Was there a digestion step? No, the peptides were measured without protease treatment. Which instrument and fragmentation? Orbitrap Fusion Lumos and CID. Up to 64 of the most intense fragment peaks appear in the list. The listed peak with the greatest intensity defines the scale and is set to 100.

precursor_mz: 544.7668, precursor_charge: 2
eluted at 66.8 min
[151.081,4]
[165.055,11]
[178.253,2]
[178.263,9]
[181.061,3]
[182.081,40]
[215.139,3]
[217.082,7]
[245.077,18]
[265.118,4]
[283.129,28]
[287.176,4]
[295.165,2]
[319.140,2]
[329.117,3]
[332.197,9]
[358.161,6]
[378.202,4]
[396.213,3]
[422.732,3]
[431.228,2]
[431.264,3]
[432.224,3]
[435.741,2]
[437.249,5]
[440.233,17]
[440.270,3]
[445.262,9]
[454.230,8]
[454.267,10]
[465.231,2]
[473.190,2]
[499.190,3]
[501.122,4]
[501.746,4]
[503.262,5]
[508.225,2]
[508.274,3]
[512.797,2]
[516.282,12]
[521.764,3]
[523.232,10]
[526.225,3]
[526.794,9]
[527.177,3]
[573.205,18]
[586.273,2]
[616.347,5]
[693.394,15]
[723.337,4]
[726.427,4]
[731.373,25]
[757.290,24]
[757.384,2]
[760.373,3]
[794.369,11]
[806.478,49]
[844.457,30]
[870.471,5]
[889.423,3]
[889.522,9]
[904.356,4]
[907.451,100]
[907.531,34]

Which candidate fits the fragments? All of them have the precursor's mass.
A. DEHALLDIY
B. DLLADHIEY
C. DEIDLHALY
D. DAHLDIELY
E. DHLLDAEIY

Candidate C. How many b and y ions does each candidate match? 8 for A, 3 for B, 15 for C, 5 for D and 5 for E.

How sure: 0.99
Marked peaks:
b8	907.451
y1	182.081
y7	844.457
y6	731.373
b2	245.077
b7	794.369
b8^2	454.230
a2	217.082
b3	358.161
y4	503.262
y5	616.347
b6	723.337
y7^2	422.732
b4	473.190
b5	586.273
y2	295.165
Probably mixed in: VTLHELLTY, charge 2, m/z 544.80; its peaks: y2 283.129, y3 396.213, b6 693.394, b7 806.478, b8 907.531